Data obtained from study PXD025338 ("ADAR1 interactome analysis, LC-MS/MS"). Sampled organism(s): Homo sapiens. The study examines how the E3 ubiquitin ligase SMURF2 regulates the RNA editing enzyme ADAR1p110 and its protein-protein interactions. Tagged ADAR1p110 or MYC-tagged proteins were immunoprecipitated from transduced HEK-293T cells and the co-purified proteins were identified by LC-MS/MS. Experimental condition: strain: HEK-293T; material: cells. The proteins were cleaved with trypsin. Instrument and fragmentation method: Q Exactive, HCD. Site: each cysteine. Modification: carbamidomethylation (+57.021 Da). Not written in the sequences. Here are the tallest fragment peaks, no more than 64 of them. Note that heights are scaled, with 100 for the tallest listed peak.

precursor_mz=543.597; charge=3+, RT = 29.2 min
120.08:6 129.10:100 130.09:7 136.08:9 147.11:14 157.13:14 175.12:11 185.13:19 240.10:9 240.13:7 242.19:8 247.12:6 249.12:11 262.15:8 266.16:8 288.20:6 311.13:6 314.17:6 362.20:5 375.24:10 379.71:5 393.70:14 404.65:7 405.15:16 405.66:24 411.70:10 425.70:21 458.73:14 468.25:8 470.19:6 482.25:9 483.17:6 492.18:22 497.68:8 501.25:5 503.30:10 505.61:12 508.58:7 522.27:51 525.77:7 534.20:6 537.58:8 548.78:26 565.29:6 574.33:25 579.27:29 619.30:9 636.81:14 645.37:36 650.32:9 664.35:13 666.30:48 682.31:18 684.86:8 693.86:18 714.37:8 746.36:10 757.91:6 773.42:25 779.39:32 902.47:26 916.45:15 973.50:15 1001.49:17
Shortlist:
- HKNM(ox)SVHLSPCFR (confidence 99%)
PTMs: oxidation on M4; Formula: C69H109N23O19S2; Explained intensity: 31%; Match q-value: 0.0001; Species: Homo sapiens; Measured neutral mass: 1627.769 Da
Ion assignments:
120.08 6 imm. F
129.10 100 n/a
130.09 7 n/a
136.08 9 n/a
147.11 14 n/a
157.13 14 n/a
175.12 11 y1
185.13 19 n/a
240.10 9 n/a
240.13 7 n/a
242.19 8 n/a
247.12 6 n/a
249.12 11 n/a
262.15 8 n/a
266.16 8 b2
288.20 6 n/a
311.13 6 n/a
314.17 6 n/a
362.20 5 n/a
375.24 10 n/a
379.71 5 n/a
393.70 14 n/a
404.65 7 n/a
405.15 16 n/a
405.66 24 n/a
411.70 10 n/a
425.70 21 b7++
458.73 14 y7++
468.25 8 n/a
470.19 6 n/a
482.25 9 b8++
483.17 6 n/a
492.18 22 n/a
497.68 8 n/a
501.25 5 n/a
503.30 10 n/a
505.61 12 n/a
508.58 7 n/a
522.27 51 precursor-CH4SO+++
525.77 7 b9++
534.20 6 n/a
537.58 8 n/a
548.78 26 n/a
565.29 6 n/a
574.33 25 n/a
579.27 29 y4
619.30 9 n/a
636.81 14 n/a
645.37 36 n/a
650.32 9 y11-CH4SO++
664.35 13 n/a
666.30 48 y5
682.31 18 y11++
684.86 8 n/a
693.86 18 n/a
714.37 8 y12-CH4SO++
746.36 10 y12++
757.91 6 n/a
773.42 25 n/a
779.39 32 y6
902.47 26 n/a
916.45 15 y7
973.50 15 n/a
1001.49 17 n/a